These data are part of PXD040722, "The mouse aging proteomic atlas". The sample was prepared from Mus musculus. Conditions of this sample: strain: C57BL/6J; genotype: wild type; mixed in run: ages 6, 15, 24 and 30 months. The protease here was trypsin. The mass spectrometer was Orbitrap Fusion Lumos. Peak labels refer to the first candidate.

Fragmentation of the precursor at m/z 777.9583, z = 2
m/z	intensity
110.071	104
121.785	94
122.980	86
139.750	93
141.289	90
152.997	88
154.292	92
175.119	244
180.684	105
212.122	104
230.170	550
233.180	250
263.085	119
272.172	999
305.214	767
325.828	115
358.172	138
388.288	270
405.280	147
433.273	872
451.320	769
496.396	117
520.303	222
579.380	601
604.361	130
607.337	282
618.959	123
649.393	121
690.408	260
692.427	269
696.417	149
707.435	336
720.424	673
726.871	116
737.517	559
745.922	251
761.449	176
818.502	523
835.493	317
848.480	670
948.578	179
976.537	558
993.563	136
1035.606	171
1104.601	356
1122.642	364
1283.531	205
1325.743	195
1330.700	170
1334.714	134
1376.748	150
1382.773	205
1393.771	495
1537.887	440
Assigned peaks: y1 = 451.320, y2 = 579.380, y3 = 707.435, y4 = 835.493, y5 = 948.578, y6 = 1035.606, y7 = 1122.642, b1 = 433.273, b2 = 520.303, b3 = 607.337, b4 = 720.424, b5 = 848.480, b6 = 976.537, b7 = 1104.601, y3-NH3 = 690.408, a1 = 405.280, a4 = 692.427, cleaved tag = 305.214
Ranked matches:
* (tmtpro)-QSSLQQQK(tmtpro) (confidence 0.99)
PTMs: a TMTpro tag on the N-terminus and a TMTpro tag on K8
Calculated mass: 1553.9023 Da
Precursor mass error: -0.1 ppm
Matched intensity: 50%
Bonds covered: 7 of 7
Neutral mass: 1553.902 Da